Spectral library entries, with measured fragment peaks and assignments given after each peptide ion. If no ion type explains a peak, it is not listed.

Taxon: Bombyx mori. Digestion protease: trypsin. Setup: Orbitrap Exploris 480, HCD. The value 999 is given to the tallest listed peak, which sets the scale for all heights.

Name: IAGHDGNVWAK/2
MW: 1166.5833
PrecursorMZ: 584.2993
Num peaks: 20
129.102 424 y1-H2O
130.086 289 y1-NH3
147.113 538 y1
157.134 218 a2
159.092 999 immonium W
167.093 129 internal GH-CO
185.129 142 b2
195.088 173 internal GH
218.150 422 y2
404.230 201 y3
463.728 315 y8++
492.239 287 y9++
527.757 360 y10++
665.302 172 b7
674.364 196 y6
736.375 90 a8
764.370 363 b8
789.390 394 y7
983.472 204 y9
1054.508 111 y10
Match confidence: 99%

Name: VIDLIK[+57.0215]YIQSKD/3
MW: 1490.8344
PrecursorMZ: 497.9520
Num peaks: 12
185.165 999 a2
213.160 173 b2
262.140 207 y2
328.186 86 b3
342.204 154 internal IDL
349.173 213 y3
459.220 79 y4-H2O
462.269 81 internal IK[+57.0215]Y
477.231 94 y4
640.351 91 y10++
753.373 187 y6
938.494 197 y7
Match confidence: 90%